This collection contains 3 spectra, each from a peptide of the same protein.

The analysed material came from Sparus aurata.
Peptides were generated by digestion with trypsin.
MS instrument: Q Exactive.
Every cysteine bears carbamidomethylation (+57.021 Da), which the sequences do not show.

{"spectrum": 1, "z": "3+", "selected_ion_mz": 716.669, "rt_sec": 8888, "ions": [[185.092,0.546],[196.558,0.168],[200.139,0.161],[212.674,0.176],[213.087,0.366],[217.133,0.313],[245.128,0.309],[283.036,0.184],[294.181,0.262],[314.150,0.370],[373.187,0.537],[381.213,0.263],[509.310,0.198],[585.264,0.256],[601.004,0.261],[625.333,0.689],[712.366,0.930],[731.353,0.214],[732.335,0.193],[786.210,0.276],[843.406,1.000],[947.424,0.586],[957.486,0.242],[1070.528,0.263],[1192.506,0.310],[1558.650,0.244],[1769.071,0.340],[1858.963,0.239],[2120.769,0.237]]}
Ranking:
- DPPFQFNTMNLMSPFSFK (prob. 0.99)
Identified fragments:
mz,ion
843.406,y7
712.366,y6
625.333,y5
947.424,b8
185.092,a2
373.187,PFQ internal
213.087,b2
217.133,PF-CO internal
1192.506,b10
245.128,PF internal
1070.528,y9
381.213,y3
294.181,y2
585.264,b5
731.353,PPFQFN internal
732.335,b6

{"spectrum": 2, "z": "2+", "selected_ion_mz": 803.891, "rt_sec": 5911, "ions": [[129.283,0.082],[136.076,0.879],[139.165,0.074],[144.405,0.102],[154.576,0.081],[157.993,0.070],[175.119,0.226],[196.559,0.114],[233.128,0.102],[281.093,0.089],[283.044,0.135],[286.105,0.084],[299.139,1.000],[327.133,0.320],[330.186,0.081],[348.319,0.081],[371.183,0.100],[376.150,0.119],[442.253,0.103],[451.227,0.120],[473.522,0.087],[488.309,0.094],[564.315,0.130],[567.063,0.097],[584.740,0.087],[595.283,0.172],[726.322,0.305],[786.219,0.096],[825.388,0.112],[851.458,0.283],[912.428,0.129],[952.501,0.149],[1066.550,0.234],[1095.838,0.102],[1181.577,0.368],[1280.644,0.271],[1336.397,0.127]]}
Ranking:
- YYVDNTTSVLFER (prob. 0.99)
Identified fragments:
mz,ion
299.139,a2
136.076,Imm-Y
1181.577,y10
327.133,b2
851.458,y7
1280.644,y11
1066.550,y9
175.119,y1
952.501,y8
564.315,y4
451.227,y3

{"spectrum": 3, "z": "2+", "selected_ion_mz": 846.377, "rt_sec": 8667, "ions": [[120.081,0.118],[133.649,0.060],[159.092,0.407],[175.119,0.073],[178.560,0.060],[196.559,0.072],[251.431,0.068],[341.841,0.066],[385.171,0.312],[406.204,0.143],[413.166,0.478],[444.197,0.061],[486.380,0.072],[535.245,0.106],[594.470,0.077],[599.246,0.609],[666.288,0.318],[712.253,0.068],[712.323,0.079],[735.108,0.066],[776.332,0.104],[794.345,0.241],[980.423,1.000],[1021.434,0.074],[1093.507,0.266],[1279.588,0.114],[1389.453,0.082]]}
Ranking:
- [Gln->pyro-Glu]-QSDVWIWQMEGSSR (prob. 0.99)
Identified fragments:
mz,ion
980.423,y8
599.246,b5
413.166,b4
159.092,Imm-W
666.288,y6
385.171,a4
1093.507,y9
794.345,y7
406.204,y4
1279.588,y10
535.245,y5
776.332,y7-H2O
712.323,b6
175.119,y1

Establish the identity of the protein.
3-hydroxyanthranilate 3,4-dioxygenase (HAAO, A0A671V7P0).

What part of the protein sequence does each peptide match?
YYVDNTTSVLFER (121-133), DPPFQFNTMNLMSPFSFK (170-187), QSDVWIWQMEGSSR (228-241).

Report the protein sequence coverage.
Coverage by residue: 45 of 287 (16%).